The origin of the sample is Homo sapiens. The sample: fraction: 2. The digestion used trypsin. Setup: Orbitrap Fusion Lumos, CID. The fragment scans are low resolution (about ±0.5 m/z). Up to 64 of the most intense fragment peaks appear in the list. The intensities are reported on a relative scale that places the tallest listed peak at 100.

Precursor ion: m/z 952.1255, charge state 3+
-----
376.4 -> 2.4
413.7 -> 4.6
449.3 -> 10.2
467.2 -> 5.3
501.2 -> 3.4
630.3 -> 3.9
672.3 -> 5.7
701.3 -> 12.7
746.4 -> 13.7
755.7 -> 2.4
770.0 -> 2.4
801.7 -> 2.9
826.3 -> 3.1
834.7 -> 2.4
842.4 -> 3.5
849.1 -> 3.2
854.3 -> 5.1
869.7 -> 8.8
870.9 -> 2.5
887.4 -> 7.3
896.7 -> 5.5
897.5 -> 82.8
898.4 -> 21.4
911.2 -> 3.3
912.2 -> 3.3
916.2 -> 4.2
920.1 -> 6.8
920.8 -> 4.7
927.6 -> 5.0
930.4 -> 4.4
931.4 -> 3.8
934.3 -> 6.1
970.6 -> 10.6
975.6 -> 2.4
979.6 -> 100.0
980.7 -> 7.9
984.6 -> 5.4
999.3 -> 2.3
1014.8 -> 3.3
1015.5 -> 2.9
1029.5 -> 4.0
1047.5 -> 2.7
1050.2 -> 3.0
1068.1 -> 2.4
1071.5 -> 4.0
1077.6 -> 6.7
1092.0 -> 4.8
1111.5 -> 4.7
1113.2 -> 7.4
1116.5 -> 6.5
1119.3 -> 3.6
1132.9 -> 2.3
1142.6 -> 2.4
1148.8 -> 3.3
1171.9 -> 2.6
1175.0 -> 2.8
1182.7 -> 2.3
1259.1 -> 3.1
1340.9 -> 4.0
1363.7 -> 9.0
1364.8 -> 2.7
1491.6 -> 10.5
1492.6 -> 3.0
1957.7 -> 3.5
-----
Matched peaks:
979.6	y17^2+
897.5	b9
898.4	b9 isotope
746.4	y12^2+
701.3	y5
970.6	y17-18^2+
1491.6	y12
449.3	b9^2+
1363.7	b14
869.7	b17^2+
1113.2	b22^2+
887.4	y6
1077.6	b21^2+
1116.5	y9
672.3	b6
984.6	b20^2+
1092.0	y20^2+
1111.5	y21-18^2+
1029.5	y8
630.3	y4
501.2	y3
1148.8	b12
1259.1	b24^2+
1492.6	y12 isotope
1364.8	b14 isotope
975.6	b20-18^2+
Ranking:
1) (tmt)-VATGGGPGAPPGSQPDYSAAWAEYYR 0.99
PTMs: a TMT 6/10/11-plex tag on the N-terminus | Calculated mass: 2853.3561 Da | Backbone bonds with an ion: 11 of 25 | Neutral mass: 2853.355 Da